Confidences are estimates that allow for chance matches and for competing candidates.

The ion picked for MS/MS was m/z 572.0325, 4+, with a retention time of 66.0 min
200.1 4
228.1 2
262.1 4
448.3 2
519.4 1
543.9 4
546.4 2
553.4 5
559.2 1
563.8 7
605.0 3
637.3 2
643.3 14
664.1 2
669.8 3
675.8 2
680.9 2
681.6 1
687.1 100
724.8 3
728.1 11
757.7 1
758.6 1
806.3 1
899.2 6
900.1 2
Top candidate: NLMDLAIIHKTEEEEAADSR
Confidence in the match: 99%
Other contenders: none in contention
Elemental formula: C95H157N27O36S; Calculated mass: 2284.1005 Da; Precursor mass error: +0.2 ppm; Explained intensity: 68%; Cleavages seen: 4 of 19; Protein: Magnesium-transporting ATPase, P-type 1 (mgtB, A0A9X8RMH2); Species: Clostridioides difficile
Explained peaks: 200.1 (a2) | 228.1 (b2) | 262.1 (y2) | 605.0 (y16+++) | 643.3 (y17+++) | 687.1 (y18+++)

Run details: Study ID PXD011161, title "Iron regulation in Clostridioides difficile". In terms of species, the sample is from Clostridioides difficile 050-P50-2011. Conditions of this sample: material: cells (cytoplasmic proteome); genotype: wild type; treatment: low iron; dose: 0.2 µM iron; time: exponential growth phase; medium: Clostridium difficile minimal medium (CDMM). Peptides were produced with trypsin as the protease. Acquired on LTQ Orbitrap Elite with CID. MS2 resolution: low (0.5 m/z tolerance).